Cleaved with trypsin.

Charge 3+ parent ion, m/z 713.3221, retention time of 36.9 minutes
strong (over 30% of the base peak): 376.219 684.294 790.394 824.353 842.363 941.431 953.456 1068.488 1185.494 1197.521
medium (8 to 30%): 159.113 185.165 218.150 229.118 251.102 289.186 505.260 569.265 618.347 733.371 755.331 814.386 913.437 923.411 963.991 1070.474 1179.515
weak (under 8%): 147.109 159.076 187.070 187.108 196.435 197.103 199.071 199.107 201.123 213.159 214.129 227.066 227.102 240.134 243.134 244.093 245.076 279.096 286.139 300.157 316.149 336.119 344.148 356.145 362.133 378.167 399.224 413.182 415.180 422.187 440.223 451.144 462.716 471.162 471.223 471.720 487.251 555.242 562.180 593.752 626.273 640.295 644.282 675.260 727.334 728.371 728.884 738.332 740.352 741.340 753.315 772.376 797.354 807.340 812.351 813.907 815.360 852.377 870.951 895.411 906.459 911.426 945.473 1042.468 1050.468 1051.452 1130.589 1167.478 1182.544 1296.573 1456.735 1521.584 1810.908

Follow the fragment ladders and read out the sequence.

Charge 3+ and m/z 713.3221 put the neutral mass of the precursor at 2136.944 Da.

Starting from water plus a proton (19.018), the y series reads from the C-terminus:
y2 218.150: +199.132 = a gap that could be A + K
y3 289.186: +71.036 = A
y4 376.219: +87.033 = S
y5 505.260: +129.041 = E
y6 618.347: +113.087 = L/I
y7 733.371: +115.024 = D
y8 790.394: +57.023 = G
y9 953.456: +163.062 = Y
y10 1068.488: +115.032 = D
y11 1197.521: +129.033 = E
The last y ion falls 940.43 short of MH+, which corresponds to a gap, left open

b series, read from the N-terminus, beginning at a proton (1.007):
b2 214.129: +213.122 = a gap that could be G + R, or N + V
b4 440.223: +226.094 = a gap that could be E + P
b5 569.265: +129.042 = E
b6 684.294: +115.029 = D
b7 755.331: +71.037 = A
b8 842.363: +87.032 = S
b9 941.431: +99.068 = V
b10 1070.474: +129.043 = E
b11 1185.494: +115.020 = D

That gives <gap 213.122><gap 226.094>EDASVEDYGDLESA<gap 199.132>; these steps do not settle the rest. Read L as L or I.

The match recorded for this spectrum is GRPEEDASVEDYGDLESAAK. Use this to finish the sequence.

Gap 213.122 -> GR (213.123)
Gap 226.094 -> PE (226.095)
Gap 199.132 -> AK (199.132)
Calculated mass 2136.945 Da; observed 2136.944 Da.

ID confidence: confident, 99%
Fragment assignments: 159.076 AS internal, 159.113 SV-28 internal, 187.070 DA internal, 187.108 SV internal, 197.103 b(2)-17, 199.107 PE-28 internal, 201.123 y(2)-17, 214.129 b(2), 218.150 y(2), 227.066 ED-18 internal, 227.102 PE internal, 229.118 VE internal, 243.134 LE internal, 245.076 ED internal, 251.102 DY-28 internal, 279.096 DY internal, 286.139 GDL internal, 289.186 y(3), 316.149 SVE internal, 336.119 DYG internal, 356.145 PEE internal, 376.219 y(4), 378.167 b(7)^2+, 415.180 GDLE internal, 440.223 b(4), 451.144 DYGD internal, 471.223 b(9)^2+, 487.251 y(5)-18, 505.260 y(5), 569.265 b(5), 618.347 y(6), 640.295 y(12)-17^2+, 684.294 b(6), 727.334 a(7), 733.371 y(7), 755.331 b(7), 772.376 y(8)-18, 790.394 y(8), 824.353 b(8)-18, 842.363 b(8), 913.437 a(9), 923.411 b(9)-18, 941.431 b(9), 953.456 y(9), 1050.468 y(10)-18, 1051.452 y(10)-17, 1068.488 y(10), 1070.474 b(10), 1167.478 b(11)-18, 1179.515 y(11)-18, 1185.494 b(11), 1197.521 y(11)